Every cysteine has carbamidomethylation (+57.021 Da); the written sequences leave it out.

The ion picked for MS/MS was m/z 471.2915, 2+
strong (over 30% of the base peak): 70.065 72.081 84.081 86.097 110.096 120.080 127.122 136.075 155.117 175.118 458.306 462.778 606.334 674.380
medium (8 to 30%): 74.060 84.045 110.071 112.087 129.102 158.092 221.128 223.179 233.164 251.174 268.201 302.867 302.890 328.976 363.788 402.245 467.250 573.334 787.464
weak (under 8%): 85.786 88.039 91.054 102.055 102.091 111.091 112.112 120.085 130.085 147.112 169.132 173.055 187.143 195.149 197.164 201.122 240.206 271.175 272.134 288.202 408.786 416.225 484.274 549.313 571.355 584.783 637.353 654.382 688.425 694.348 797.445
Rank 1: (+26.02)-KLTDIGIR (confidence 90%)
Intensity explained: 51%
Bonds covered: 6 of 7
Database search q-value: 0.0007
Measured neutral mass: 940.568 Da
Peak assignments:
86.10,Imm-L/I
84.08,Imm-K-NH3
458.31,y4+
674.38,y6+
462.78,precursor-NH3++
175.12,y1+
155.12,b1+
127.12,a1+
787.46,y7+
158.09,y1-NH3+
112.09,Imm-R-NH3
268.20,b2+
467.25,b4-NH3+
74.06,Imm-T
573.33,y5+
251.17,b2-NH3+
484.27,b4+
88.04,Imm-D
288.20,y2+
654.38,b6+
240.21,a2+
271.18,y2-NH3+
637.35,b6-NH3+

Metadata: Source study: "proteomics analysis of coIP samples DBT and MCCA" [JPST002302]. Sample: Mus musculus. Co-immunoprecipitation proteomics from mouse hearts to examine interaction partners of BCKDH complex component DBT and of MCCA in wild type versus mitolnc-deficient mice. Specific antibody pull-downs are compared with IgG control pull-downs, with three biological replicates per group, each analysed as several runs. The digest was prepared with trypsin. The mass spectrometer used was Q Exactive, with HCD as the fragmentation method.